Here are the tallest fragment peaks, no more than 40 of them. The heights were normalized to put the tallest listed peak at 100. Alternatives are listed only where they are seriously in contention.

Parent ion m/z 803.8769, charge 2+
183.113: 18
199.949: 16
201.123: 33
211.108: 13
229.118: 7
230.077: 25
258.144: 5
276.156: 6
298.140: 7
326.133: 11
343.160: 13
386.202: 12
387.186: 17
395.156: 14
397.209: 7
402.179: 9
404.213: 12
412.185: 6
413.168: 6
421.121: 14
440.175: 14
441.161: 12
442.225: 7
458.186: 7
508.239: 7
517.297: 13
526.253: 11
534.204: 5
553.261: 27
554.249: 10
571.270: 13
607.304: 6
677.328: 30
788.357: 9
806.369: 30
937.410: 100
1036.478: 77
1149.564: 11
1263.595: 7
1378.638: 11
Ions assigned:
a2	201.123
b2-18	211.108
b2	229.118
internal-DN	230.077
y2-18	258.144
y2	276.156
b3-18	326.133
internal-DNL	343.160
y3-18	386.202
y3-17	387.186
internal-C(cam)LQ	402.179
y3	404.213
internal-MEC(cam)	421.121
b4-18	440.175
b4-17	441.161
b4	458.186
y4	517.297
internal-MEC(cam)L	534.204
b5-18	553.261
b5-17	554.249
b5	571.270
y5	677.328
y6-18	788.357
y6	806.369
y7	937.410
y8	1036.478
y9	1149.564
y10	1263.595
y11	1378.638
Assignment: EVDNLVMEC(cam)LQEK
Estimated probability: 99%
Chemical formula: C66H111N17O25S2
Monoisotopic mass: 1605.7378 Da
Error: +0.9 ppm
Matched intensity: 84%
Bonds covered: 10 of 12
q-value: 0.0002
Precursor neutral mass: 1605.739 Da
Order taken from the database: E1-V2, E12-K13

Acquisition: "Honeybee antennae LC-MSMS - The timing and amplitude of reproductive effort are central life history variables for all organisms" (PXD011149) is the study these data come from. The sample was sourced from Apis mellifera. Digest: trypsin. The instrument was Q Exactive.